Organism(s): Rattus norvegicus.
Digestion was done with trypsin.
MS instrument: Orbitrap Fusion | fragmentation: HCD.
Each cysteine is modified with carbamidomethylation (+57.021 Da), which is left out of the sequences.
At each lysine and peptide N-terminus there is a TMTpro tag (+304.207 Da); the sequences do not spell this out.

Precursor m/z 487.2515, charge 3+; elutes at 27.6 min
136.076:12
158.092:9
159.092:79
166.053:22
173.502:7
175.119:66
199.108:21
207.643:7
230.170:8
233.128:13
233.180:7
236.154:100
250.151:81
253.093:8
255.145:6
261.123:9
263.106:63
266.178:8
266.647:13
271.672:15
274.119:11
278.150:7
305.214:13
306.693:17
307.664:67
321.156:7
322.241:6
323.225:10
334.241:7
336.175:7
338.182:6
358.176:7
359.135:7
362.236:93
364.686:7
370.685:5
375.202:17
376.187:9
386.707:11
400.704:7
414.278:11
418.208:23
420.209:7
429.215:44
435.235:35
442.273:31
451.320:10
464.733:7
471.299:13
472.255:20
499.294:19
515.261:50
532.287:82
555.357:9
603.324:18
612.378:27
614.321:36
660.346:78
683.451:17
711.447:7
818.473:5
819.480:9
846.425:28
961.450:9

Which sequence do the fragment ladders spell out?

Since the precursor at m/z 487.2515 has charge 3+, its neutral mass is 1458.733 Da.

The y ladder begins at 19.018 (water plus a proton) and is read from the C-terminus:
y1 175.119: +156.101 = R
y2 338.182: +163.063 = Y
y3 435.235: +97.053 = P
y4 532.287: +97.052 = P
y5 603.324: +71.037 = A
y6 660.346: +57.022 = G
y7 846.425: +186.079 = W
y8 961.450: +115.025 = D
From the last y ion to the intact peptide (MH+): 498.29 = a gap that may be G + H, after taking off the terminal +304.21 (this step gives no order)

Beginning at a proton (1.007), read the b ions from the N-terminus:
b1 362.236: +361.229 = G with the terminal +304.21
b2 499.294: +137.058 = H
b3 614.321: +115.027 = D

Peptide matched to the spectrum: GHDWGAPPYR, computed mass 1458.733 Da.

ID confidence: very high
Assigned peaks: 136.08 imm. Y, 158.09 y1-NH3+, 159.09 imm. W, 175.12 y1+, 233.13 int. PY-CO, 250.15 b2++, 253.09 int. HD, 261.12 int. PY, 266.65 y4++, 305.21 tag ion, 307.66 b3++, 321.16 y2-NH3+, 334.24 a1+, 338.18 y2+, 358.18 int. PPY, 359.14 int. DWG, 362.24 b1+, 400.70 b4++, 418.21 y3-NH3+, 420.21 b5-H2O++, 429.22 b5++, 435.24 y3+, 464.73 b6++, 471.30 a2+, 499.29 b2+, 515.26 y4-NH3+, 532.29 y4+, 603.32 y5+, 614.32 b3+, 660.35 y6+, 846.43 y7+, 961.45 y8+